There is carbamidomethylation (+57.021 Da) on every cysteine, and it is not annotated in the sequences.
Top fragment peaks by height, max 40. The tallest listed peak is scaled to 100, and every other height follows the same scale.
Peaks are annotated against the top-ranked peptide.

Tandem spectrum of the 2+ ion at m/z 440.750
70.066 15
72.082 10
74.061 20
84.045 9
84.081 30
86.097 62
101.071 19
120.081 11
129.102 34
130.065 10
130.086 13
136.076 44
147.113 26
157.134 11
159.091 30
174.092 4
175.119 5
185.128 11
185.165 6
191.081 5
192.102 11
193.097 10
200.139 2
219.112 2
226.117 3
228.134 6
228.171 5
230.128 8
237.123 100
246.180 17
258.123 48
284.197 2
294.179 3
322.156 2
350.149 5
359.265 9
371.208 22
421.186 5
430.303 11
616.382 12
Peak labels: y(1) at 147.113, y(2) at 246.180, y(3) at 359.265, y(4) at 430.303, y(5) at 616.382, y(1)-H2O at 129.102, y(1)-NH3 at 130.086, y(2)-H2O at 228.171, a(1) at 74.061, a(2) at 237.123, int(AL-CO) at 157.134, int(AL) at 185.128, int(WA-CO) at 230.128, int(WA) at 258.123, int(ALV) at 284.197, int(YW-CO) at 322.156, int(YW) at 350.149, int(WAL) at 371.208, int(YWA) at 421.186, imm V at 72.082, imm K-NH3 at 84.081, imm L/I at 86.097, imm Y at 136.076, imm W at 159.091
Proposed sequence: TYWALVK - 0.99
PTMs: none
Theoretical neutral mass: 879.4854 Da
Intensity explained: 81%
Bonds covered: 5 of 6
Order not shown by the fragments: T1-Y2

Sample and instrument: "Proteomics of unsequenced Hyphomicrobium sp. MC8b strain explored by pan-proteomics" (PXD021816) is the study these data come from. The sample material stems from Hyphomicrobium sp. MC8b. The sample: strain: MC8b; material: cells; medium: mineral minimal medium; time: exponential phase; genome: PRJEB40967. Proteolysis: trypsin. Instrument for these spectra: Q Exactive HF.